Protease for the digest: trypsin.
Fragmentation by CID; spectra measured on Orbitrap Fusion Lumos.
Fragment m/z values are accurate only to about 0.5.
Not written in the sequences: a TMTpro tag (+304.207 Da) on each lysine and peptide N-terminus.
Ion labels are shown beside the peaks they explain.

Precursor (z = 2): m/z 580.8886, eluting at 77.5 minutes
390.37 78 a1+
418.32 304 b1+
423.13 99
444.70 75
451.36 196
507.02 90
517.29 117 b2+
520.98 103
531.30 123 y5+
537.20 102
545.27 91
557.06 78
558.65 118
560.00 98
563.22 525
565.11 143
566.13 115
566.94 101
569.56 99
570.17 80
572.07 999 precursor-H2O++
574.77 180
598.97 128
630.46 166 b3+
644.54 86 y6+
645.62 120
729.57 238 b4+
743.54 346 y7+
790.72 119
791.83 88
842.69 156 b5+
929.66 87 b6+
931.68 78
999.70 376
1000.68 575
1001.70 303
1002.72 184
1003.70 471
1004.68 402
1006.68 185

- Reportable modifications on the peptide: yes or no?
  None.

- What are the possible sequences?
  IVIVLSGR - high